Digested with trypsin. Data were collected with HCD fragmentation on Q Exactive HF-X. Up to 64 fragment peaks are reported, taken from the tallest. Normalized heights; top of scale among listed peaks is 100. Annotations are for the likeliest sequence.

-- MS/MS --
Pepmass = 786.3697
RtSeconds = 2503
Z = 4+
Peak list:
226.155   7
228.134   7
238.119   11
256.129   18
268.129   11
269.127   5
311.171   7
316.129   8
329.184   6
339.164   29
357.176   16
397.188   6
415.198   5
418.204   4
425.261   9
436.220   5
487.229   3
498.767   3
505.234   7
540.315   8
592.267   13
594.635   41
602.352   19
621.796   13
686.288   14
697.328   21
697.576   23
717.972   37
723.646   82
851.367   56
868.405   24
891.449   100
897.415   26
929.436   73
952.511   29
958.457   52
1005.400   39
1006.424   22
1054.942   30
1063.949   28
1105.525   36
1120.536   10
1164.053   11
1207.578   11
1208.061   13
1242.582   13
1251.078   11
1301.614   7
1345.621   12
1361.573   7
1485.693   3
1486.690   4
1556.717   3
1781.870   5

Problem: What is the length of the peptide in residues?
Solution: Length: 30 residues.

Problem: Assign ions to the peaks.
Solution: 425.261 [y3], 436.220 [y7^2], 958.457 [y8], 1105.525 [y9], 1242.582 [y10], 621.796 [y10^2], 1485.693 [y13], 1781.870 [y16], 891.449 [y16^2], 594.635 [y16^3], 1120.536 [y20^2], 1164.053 [y21^2], 1207.578 [y22^2], 1251.078 [y23^2], 1301.614 [y24^2], 929.436 [y26^3], 256.129 [b3], 357.176 [b4], 1361.573 [b14], 238.119 [b3-H2O], 339.164 [b4-H2O], 228.134 [a3], 329.184 [a4], 226.155 [int. PK], 540.315 [int. PKAGSV], 1486.690 [y13+i]

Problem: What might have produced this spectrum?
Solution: TGPTPSTSSSDLDDPKAGSVHFSESTEHLR (prob. 99%)

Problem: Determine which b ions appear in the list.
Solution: b3, b4 and b14.

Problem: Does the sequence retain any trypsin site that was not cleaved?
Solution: 1: after K16.

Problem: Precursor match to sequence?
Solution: The theoretical m/z is 786.3694, which gives an error of +0.3 ppm.

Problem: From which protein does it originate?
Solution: Protein Shroom3 (Shroom3, Q9QXN0), residues 805 to 834.